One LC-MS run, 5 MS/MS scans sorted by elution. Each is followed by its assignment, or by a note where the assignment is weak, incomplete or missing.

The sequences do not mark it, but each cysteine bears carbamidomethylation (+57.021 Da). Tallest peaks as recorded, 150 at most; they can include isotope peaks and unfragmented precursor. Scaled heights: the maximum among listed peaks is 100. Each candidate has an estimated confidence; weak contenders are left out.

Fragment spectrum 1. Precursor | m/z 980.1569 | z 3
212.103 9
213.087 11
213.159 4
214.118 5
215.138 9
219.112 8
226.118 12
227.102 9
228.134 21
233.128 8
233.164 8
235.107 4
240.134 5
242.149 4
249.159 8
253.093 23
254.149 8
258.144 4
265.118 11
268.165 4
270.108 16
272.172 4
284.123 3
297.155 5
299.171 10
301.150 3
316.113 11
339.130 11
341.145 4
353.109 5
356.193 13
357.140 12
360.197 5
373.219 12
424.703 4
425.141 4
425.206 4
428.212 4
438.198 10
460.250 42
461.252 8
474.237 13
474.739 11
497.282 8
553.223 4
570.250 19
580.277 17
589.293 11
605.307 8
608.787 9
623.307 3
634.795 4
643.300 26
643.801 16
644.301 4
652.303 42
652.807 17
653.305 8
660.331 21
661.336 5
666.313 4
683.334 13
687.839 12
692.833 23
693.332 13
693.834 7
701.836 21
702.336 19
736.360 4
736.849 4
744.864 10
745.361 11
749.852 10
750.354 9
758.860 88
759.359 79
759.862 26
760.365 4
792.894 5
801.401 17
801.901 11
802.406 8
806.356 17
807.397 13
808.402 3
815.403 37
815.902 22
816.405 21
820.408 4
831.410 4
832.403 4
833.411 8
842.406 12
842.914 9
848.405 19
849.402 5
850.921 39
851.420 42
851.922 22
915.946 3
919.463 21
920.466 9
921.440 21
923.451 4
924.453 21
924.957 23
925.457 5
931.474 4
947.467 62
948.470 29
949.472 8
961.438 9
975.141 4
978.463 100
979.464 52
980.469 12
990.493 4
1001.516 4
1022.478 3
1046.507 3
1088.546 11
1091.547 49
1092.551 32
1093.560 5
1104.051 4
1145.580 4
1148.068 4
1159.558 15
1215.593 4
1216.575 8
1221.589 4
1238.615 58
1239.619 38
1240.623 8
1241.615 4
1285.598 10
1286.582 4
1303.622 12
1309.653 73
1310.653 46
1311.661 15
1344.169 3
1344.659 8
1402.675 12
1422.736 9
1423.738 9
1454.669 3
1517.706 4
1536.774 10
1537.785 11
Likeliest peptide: none found

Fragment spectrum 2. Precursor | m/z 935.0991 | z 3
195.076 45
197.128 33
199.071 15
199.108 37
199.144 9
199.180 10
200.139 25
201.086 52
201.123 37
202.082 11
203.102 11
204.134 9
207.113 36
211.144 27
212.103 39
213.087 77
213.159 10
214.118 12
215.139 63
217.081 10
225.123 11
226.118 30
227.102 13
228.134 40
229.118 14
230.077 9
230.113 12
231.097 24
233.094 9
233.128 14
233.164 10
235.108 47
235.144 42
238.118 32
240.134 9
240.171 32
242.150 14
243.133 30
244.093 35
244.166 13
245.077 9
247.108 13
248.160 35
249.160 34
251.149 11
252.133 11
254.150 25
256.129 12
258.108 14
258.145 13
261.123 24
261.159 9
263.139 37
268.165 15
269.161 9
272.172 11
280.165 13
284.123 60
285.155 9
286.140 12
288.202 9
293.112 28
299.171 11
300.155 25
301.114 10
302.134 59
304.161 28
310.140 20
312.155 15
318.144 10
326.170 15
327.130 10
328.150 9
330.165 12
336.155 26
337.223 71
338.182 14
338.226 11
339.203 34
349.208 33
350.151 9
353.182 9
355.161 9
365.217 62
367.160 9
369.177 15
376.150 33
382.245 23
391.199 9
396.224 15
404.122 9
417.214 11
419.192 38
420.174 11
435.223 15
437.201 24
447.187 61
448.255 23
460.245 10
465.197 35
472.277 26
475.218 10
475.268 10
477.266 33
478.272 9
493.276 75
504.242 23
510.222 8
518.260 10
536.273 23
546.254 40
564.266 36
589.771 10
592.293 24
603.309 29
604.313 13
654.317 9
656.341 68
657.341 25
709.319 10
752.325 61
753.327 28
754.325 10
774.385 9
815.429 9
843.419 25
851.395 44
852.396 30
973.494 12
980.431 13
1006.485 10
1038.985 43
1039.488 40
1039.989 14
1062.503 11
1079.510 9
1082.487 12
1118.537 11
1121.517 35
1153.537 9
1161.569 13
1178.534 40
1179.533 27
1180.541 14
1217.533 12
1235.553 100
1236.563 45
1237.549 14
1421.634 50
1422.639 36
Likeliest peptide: ETAYVYPGPIQYWGPSE[Methyl]VCDQTTK
Estimated probability: 60%
Matched peaks: 248.160 -> y2, 349.208 -> y3, 477.266 -> y4, 592.293 -> y5, 752.325 -> y6, 851.395 -> y7, 1178.534 -> y10, 589.771 -> y10++, 1235.553 -> y11, 1421.634 -> y12, 1038.985 -> y18++, 231.097 -> b2, 302.134 -> b3, 465.197 -> b4, 564.266 -> b5, 213.087 -> b2-H2O, 284.123 -> b3-H2O, 447.187 -> b4-H2O, 546.254 -> b5-H2O, 709.319 -> b6-H2O, 203.102 -> a2, 437.201 -> a4, 536.273 -> a5, 252.133 -> int. PGP, 268.165 -> int. GPI, 310.140 -> int. PSE[Methyl]-H2O, 312.155 -> int. SE[Methyl]V-H2O, 318.144 -> int. YPG, 328.150 -> int. PSE[Methyl], 330.165 -> int. SE[Methyl]V, 336.155 -> int. TAY, 339.203 -> int. PIQ, 365.217 -> int. PGPI, 396.224 -> int. GPIQ, 404.122 -> int. CDQ, 417.214 -> int. VYPG, 435.223 -> int. TAYV, 493.276 -> int. PGPIQ, 656.341 -> int. PGPIQY, 478.272 -> y4 isotope, 657.341 -> int. PGPIQY isotope, 753.327 -> y6 isotope, 754.325 -> y6 2nd isotope, 852.396 -> y7 isotope, 1039.488 -> y18++ isotope, 1039.989 -> y18++ 2nd isotope, 1179.533 -> y10 isotope, 1180.541 -> y10 2nd isotope, 1236.563 -> y11 isotope, 1422.639 -> y12 isotope

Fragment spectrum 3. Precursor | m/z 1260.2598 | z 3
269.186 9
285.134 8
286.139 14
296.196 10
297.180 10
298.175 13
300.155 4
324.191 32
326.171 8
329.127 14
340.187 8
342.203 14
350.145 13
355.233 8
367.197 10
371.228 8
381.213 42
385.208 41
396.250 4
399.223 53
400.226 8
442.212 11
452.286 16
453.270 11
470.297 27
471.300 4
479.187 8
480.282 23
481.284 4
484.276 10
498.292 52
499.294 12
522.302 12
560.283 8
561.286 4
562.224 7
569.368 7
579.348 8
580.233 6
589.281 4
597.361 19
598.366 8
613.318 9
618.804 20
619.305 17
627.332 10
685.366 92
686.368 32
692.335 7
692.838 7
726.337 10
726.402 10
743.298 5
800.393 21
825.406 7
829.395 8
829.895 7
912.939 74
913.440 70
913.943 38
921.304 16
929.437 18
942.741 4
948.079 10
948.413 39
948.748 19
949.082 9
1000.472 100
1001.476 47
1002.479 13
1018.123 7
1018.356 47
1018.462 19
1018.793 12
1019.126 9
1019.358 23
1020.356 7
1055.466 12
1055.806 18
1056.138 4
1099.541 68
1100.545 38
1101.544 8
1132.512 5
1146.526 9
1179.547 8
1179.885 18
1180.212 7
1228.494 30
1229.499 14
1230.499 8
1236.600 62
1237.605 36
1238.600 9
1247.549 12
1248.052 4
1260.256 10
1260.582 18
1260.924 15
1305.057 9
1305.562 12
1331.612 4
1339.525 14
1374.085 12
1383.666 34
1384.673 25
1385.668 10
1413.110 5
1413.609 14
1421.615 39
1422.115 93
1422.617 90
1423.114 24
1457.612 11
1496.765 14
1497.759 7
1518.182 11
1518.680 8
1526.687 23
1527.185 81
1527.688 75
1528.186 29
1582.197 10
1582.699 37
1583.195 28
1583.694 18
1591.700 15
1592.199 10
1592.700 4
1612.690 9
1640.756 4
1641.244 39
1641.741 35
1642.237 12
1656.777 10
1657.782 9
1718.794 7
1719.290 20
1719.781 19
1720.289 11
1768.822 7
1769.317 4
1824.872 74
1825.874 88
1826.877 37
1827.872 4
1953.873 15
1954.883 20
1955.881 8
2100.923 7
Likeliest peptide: EIVGVVEPLPHDETYCDPACLFHVAEDYSFIR with an M+1 precursor
Estimated probability: 99%
Backbone bonds with an ion: 17 of 31
Matched peaks: 522.302 -> y4, 685.366 -> y5, 800.393 -> y6, 929.437 -> y7, 1000.472 -> y8, 1099.541 -> y9, 1236.600 -> y10, 618.804 -> y10++, 1383.666 -> y11, 692.335 -> y11++, 1496.765 -> y12, 1656.777 -> y13, 1824.872 -> y15, 912.939 -> y15++, 1421.615 -> y23++, 1526.687 -> y25++, 1718.794 -> y29++, 342.203 -> b3, 399.223 -> b4, 498.292 -> b5, 597.361 -> b6, 726.402 -> b7, 1953.873 -> b17, 1413.110 -> y23-NH3++, 1518.182 -> y25-NH3++, 1582.197 -> y26-H2O++, 1582.699 -> y26-NH3++, 324.191 -> b3-H2O, 381.213 -> b4-H2O, 480.282 -> b5-H2O, 579.348 -> b6-H2O, 1132.512 -> b20-H2O++, 371.228 -> a4, 470.297 -> a5, 569.368 -> a6, 285.134 -> int. FH, 300.155 -> int. VAE, 326.171 -> int. VEP, 329.127 -> int. PAC, 340.187 -> int. EPL, 350.145 -> int. PHD, 355.233 -> int. VGVV, 385.208 -> int. GVVE, 442.212 -> int. PACL, 479.187 -> int. PHDE, 560.283 -> int. PLPHD, 580.233 -> int. PHDET, 589.281 -> int. PACLF, 726.337 -> int. PACLFH, 743.298 -> int. PHDETY, 400.226 -> b4 isotope, 471.300 -> a5 isotope, 481.284 -> b5-H2O isotope, 499.294 -> b5 isotope, 561.286 -> int. PLPHD isotope, 598.366 -> b6 isotope, 619.305 -> y10++ isotope, 686.368 -> y5 isotope, 692.838 -> y11++ isotope, 913.440 -> y15++ isotope, 913.943 -> y15++ 2nd isotope, 1001.476 -> y8 isotope, 1002.479 -> y8 2nd isotope, 1100.545 -> y9 isotope, 1101.544 -> y9 2nd isotope, 1237.605 -> y10 isotope, 1238.600 -> y10 2nd isotope, 1384.673 -> y11 isotope, 1385.668 -> y11 2nd isotope, 1413.609 -> y23-NH3++ isotope, 1422.115 -> y23++ isotope, 1422.617 -> y23++ 2nd isotope, 1423.114 -> y23++ 3rd isotope, 1497.759 -> y12 isotope, 1518.680 -> y25-NH3++ isotope, 1527.185 -> y25++ isotope, 1527.688 -> y25++ 2nd isotope, 1528.186 -> y25++ 3rd isotope, 1583.195 -> y26-NH3++ isotope, 1583.694 -> y26-NH3++ 2nd isotope, 1657.782 -> y13 isotope, 1719.290 -> y29++ isotope, 1719.781 -> y29++ 2nd isotope, 1720.289 -> y29++ 3rd isotope, 1825.874 -> y15 isotope, 1826.877 -> y15 2nd isotope, 1827.872 -> y15 3rd isotope, 1954.883 -> b17 isotope, 1955.881 -> b17 2nd isotope

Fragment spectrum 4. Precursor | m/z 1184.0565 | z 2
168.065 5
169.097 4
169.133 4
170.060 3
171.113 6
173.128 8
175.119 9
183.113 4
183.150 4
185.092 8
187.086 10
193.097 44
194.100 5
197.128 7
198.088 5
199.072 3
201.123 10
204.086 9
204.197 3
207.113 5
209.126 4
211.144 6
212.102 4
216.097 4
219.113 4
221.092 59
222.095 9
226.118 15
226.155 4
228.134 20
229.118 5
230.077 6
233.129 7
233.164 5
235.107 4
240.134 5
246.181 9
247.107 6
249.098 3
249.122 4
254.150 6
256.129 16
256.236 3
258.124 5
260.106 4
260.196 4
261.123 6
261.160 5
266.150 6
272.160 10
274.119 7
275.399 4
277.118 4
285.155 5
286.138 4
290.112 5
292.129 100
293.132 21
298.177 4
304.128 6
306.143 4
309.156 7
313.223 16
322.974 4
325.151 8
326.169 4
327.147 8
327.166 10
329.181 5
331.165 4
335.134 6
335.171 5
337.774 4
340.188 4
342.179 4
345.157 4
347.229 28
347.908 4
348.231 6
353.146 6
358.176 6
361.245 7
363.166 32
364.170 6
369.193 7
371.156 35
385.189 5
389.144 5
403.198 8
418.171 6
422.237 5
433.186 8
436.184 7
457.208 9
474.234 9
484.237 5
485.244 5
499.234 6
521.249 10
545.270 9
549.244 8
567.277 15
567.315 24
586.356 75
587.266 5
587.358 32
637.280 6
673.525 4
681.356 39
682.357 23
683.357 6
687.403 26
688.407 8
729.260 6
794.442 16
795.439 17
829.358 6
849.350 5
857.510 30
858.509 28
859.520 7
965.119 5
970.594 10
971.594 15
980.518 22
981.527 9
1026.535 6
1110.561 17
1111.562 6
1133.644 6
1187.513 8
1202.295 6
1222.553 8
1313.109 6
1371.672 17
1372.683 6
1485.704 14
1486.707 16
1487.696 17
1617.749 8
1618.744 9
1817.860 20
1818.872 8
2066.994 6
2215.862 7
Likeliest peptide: GYAAWSLMDN[Deamidated]FEWLNGYTVK with an M+1 precursor
Estimated probability: 75%
Also possible: GYAAWSLMDNFEWLNGYTVK with an M+2 precursor, probability 15%
Deamidation and a 13C precursor both add about 1 Da.
Matched peaks under the best match: 246.181 -> y2, 347.229 -> y3, 567.315 -> y5, 681.356 -> y6, 794.442 -> y7, 980.518 -> y8, 1371.672 -> y11, 1817.860 -> y15, 221.092 -> b2, 292.129 -> b3, 363.166 -> b4, 549.244 -> b5, 274.119 -> b3-H2O, 345.157 -> b4-H2O, 193.097 -> a2, 335.171 -> a4, 521.249 -> a5, 285.155 -> int. LNG, 306.143 -> int. YAA, 335.134 -> int. NGY, 436.184 -> int. NGYT, 194.100 -> a2 isotope, 222.095 -> b2 isotope, 293.132 -> b3 isotope, 348.231 -> y3 isotope, 364.170 -> b4 isotope, 682.357 -> y6 isotope, 683.357 -> y6 2nd isotope, 795.439 -> y7 isotope, 981.527 -> y8 isotope, 1372.683 -> y11 isotope, 1818.872 -> y15 isotope

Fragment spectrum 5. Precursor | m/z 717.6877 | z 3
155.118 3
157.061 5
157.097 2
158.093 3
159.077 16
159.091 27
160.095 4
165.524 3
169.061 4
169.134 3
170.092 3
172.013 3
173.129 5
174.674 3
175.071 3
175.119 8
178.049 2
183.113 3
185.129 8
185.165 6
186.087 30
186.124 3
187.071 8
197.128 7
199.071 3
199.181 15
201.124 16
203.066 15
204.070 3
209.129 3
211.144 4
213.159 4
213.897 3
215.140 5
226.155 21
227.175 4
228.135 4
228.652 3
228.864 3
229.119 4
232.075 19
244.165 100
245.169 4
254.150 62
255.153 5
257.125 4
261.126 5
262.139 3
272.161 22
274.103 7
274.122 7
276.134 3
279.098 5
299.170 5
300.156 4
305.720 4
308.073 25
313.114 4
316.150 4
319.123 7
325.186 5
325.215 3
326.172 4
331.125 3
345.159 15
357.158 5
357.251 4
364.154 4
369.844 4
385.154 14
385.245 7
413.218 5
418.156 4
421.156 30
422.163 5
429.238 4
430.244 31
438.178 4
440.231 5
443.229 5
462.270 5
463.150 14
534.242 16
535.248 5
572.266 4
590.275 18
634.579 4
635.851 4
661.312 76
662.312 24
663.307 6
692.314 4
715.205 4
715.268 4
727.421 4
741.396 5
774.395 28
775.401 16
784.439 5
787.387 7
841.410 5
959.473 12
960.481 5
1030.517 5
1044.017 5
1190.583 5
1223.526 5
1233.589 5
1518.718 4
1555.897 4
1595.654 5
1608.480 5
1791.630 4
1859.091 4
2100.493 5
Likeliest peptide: GTIICM[Oxidation]LLSDAGQIACWPK with an M+1 precursor
Estimated probability: 99%
Backbone bonds with an ion: 11 of 18
Matched peaks: 244.165 -> y2, 430.244 -> y3, 590.275 -> y4, 661.312 -> y5, 774.395 -> y6, 959.473 -> y8, 1030.517 -> y9, 159.077 -> b2, 272.161 -> b3, 385.245 -> b4, 692.314 -> b6, 226.155 -> y2-H2O, 413.218 -> y3-NH3, 572.266 -> y4-H2O, 254.150 -> b3-H2O, 741.396 -> b7-CH4SO, 787.387 -> b7-H2O, 357.251 -> a4, 158.093 -> int. GQ-CO, 173.129 -> int. LS-CO, 175.071 -> int. SD-CO, 183.113 -> int. LS-H2O, 185.129 -> int. IA, 186.087 -> int. GQ, 187.071 -> int. DA, 197.128 -> int. TI-H2O, 199.181 -> int. II-CO, 201.124 -> int. LS, 203.066 -> int. SD, 215.140 -> int. TI, 227.175 -> int. II, 232.075 -> int. AC, 257.125 -> int. AGQ, 261.126 -> int. M[Oxidation]L, 274.103 -> int. SDA, 274.122 -> int. IC, 299.170 -> int. GQI, 308.073 -> int. CM[Oxidation], 316.150 -> int. LSD, 331.125 -> int. SDAG, 345.159 -> int. IAC, 418.156 -> int. ACW, 421.156 -> int. ICM[Oxidation], 429.238 -> int. LLSD, 534.242 -> int. IICM[Oxidation], 159.091 -> W immonium, 160.095 -> W immonium isotope, 204.070 -> int. SD isotope, 245.169 -> y2 isotope, 255.153 -> b3-H2O isotope, 422.163 -> int. ICM[Oxidation] isotope, 535.248 -> int. IICM[Oxidation] isotope, 662.312 -> y5 isotope, 775.401 -> y6 isotope, 960.481 -> y8 isotope

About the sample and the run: Digestion was done with trypsin. MS instrument: Q Exactive | fragmentation: HCD.